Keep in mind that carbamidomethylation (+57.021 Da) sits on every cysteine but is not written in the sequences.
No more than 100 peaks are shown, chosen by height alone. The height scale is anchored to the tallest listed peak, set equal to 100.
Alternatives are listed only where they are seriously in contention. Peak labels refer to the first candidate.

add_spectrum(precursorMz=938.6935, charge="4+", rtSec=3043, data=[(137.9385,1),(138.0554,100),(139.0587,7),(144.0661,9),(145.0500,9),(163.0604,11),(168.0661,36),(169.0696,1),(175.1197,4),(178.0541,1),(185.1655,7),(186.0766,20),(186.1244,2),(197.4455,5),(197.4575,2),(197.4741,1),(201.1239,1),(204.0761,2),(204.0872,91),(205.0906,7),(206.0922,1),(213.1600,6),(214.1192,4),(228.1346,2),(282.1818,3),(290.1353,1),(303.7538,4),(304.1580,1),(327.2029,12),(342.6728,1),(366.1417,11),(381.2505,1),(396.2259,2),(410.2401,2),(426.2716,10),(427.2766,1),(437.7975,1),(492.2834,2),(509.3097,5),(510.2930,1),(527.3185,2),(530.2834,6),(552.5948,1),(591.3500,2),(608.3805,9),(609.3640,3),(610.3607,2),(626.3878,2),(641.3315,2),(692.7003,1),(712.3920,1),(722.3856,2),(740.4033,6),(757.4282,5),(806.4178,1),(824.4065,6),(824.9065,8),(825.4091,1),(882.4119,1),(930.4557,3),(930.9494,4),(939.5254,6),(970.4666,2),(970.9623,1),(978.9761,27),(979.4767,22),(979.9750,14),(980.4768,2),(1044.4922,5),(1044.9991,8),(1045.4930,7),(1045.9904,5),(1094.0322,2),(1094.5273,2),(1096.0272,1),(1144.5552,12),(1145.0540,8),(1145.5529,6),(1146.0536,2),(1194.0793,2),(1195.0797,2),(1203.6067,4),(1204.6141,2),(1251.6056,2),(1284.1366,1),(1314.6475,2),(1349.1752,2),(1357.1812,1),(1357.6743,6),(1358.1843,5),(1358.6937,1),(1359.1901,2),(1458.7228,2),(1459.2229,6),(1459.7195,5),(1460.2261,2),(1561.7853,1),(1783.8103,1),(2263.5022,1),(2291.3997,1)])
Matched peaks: y1 +R at 175.1197; y7 at 806.4178; y11 at 1203.6067; y14(2+) +QCR at 824.4065; y16(2+) +PD at 930.4557; y17(2+) +P at 978.9761; y18(2+) +M at 1044.4922; y19(2+) +V at 1094.0322; y20(2+) +T at 1144.5552; y21(2+) +V at 1194.0793; b2 +VL at 213.1600; b3 +N at 327.2029; b4 +V at 426.2716; b5 +T at 527.3185; b6 +V at 626.3878; b7 +M at 757.4282; y3-18(2+) at 186.1244; y17-17(2+) at 970.4666; b5-18 at 509.3097; b5-17 at 510.2930; b6-18 at 608.3805; b6-17 at 609.3640; b7-17 at 740.4033; a2 at 185.1655; HexNAc fragment oxonium at 138.0554; HexNAc fragment oxonium at 144.0661; HexNAc-2H2O oxonium at 168.0661; HexNAc-H2O oxonium at 186.0766; HexNAc oxonium at 204.0872; HexHexNAc oxonium at 366.1417; Y0(2+) at 1357.1812; Y1(2+) at 1458.7228; int. VT at 201.1239; int. NV at 214.1192; int. LN at 228.1346; HexNAc fragment oxonium M+1 at 139.0587; HexNAc-2H2O oxonium M+1 at 169.0696; HexNAc oxonium M+1 at 205.0906; HexNAc oxonium M+2 at 206.0922; b4 M+1 at 427.2766; y14(2+) M+1 at 824.9065; y14(2+) M+2 at 825.4091; y16(2+) M+1 at 930.9494; y17-17(2+) M+1 at 970.9623; y17(2+) M+1 at 979.4767; y17(2+) M+2 at 979.9750; y17(2+) M+3 at 980.4768; y18(2+) M+1 at 1044.9991; y18(2+) M+2 at 1045.4930; y18(2+) M+3 at 1045.9904; y19(2+) M+1 at 1094.5273; y20(2+) M+1 at 1145.0540; y20(2+) M+2 at 1145.5529; y20(2+) M+3 at 1146.0536; y11 M+1 at 1204.6141; Y1(2+) M+1 at 1459.2229; Y1(2+) M+2 at 1459.7195; Y1(2+) M+3 at 1460.2261
Match: VLNVTVMPPDQCRPNSVCTGVLTR plus an N-glycan near 1038 Da; its composition is open [highly likely]
Observed mass: 3750.745 Da

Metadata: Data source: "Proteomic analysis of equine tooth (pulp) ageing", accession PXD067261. Sample organism: Equus caballus. Experimental condition: material: dental pulp of cheek tooth; extract: guanidine hydrochloride extract. Cleaved with trypsin. The mass spectrometer used for acquisition was Q Exactive HF.